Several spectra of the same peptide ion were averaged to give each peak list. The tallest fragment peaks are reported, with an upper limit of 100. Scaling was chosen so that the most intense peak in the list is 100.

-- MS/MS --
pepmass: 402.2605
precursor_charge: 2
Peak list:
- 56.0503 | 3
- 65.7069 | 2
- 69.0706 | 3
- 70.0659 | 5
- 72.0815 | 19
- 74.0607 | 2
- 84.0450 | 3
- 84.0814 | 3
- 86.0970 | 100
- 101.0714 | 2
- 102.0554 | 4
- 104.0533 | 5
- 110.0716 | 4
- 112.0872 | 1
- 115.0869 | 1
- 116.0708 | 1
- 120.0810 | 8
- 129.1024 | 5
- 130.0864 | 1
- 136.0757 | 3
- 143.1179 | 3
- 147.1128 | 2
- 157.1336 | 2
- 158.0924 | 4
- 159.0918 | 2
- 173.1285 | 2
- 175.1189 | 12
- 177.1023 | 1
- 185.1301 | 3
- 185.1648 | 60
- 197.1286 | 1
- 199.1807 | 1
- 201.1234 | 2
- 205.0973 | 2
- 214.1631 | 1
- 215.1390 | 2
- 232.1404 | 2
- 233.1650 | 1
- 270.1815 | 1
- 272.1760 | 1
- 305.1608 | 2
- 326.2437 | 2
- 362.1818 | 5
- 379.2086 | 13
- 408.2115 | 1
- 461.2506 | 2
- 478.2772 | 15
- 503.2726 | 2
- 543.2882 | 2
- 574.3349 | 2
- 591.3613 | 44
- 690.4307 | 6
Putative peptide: IVLVGFR (prob. 0.99)
Mods: none; Elemental formula: C39H66N10O8; Monoisotopic mass: 802.5065 Da; Intensity explained: 79%; Bonds covered: 5 of 6; Source protein: DNA-cytosine methyltransferase (dcm, P0AED9); Position in protein: 279-285; Organism: Escherichia coli; Order not fixed by the main ion series: G5-F6
Peak assignments: 72.0815 imm(V); 86.0970 imm(L/I); 112.0872 imm(R-NH3); 120.0810 imm(F); 158.0924 y(1)-NH3; 175.1189 y(1); 177.1023 int(GF-CO); 185.1648 a(2); 205.0973 int(GF); 270.1815 int(LVG); 305.1608 y(2)-NH3; 326.2437 b(3); 362.1818 y(3)-NH3; 379.2086 y(3); 461.2506 y(4)-NH3; 478.2772 y(4); 574.3349 y(5)-NH3; 591.3613 y(5); 690.4307 y(6)

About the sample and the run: Sample from Escherichia coli. Precursor fragmentation: HCD.